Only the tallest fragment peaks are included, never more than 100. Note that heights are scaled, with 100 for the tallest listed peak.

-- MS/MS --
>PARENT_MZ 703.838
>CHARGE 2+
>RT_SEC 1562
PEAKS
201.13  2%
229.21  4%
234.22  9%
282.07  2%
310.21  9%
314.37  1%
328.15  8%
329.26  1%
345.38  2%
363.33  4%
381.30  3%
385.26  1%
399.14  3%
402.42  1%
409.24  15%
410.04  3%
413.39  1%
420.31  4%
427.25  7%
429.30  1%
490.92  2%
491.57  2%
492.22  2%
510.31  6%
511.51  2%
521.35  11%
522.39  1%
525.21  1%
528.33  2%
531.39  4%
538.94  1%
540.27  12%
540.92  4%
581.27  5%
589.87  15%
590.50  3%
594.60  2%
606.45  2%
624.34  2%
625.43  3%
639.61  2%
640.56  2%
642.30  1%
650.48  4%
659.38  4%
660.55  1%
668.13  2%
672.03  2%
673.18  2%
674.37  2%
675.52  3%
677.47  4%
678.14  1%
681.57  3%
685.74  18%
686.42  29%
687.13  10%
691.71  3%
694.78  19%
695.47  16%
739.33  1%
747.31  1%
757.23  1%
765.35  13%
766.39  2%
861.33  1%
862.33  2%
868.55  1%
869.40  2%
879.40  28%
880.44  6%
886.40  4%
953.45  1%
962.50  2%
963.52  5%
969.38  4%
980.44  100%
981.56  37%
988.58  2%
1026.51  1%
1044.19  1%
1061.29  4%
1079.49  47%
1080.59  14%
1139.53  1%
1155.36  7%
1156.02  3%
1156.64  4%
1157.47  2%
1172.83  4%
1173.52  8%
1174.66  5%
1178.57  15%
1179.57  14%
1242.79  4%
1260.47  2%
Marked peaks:
y2	234.22
y3	363.33
y4	420.31
y5	521.35
y7	765.35
y8	879.40
y9	980.44
y9 2+	490.92
y10	1079.49
y10 2+	540.27
y11	1178.57
y11 2+	589.87
b2	229.21
b3	328.15
b4	427.25
b5	528.33
b8	886.40
b11	1173.52
b3-H2O	310.21
b4-H2O	409.24
b5-H2O	510.31
b6-NH3	625.43
b9-H2O	969.38
b11-NH3	1156.64
p-H2O 2+	694.78
b4-H2O M+1	410.04
b5-H2O M+1	511.51
y5 M+1	522.39
y7 M+1	766.39
y8 M+1	880.44
y9 M+1	981.56
y10 M+1	1080.59
b11-NH3 M+1	1157.47
b11 M+1	1174.66
Suggested sequence: EVVVTNDETGESK
Confidence in the match: very strong
Elemental formula: C57H95N15O26
Backbone bonds with an ion: 9 of 12
From protein: DNA-directed RNA polymerase subunit beta' (rpoC, A0A1M5ZRN0)
Location: 997-1009
Taxon: Butyrivibrio fibrisolvens
Residues whose order the peaks leave open: E1-V2, D7-E8, S12-K13

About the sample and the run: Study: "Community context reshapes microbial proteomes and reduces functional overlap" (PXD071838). The peptides come from proteins digested with trypsin. MS2 fragmentation method: CID. Low-resolution MS/MS; allow 0.5 m/z on fragment masses.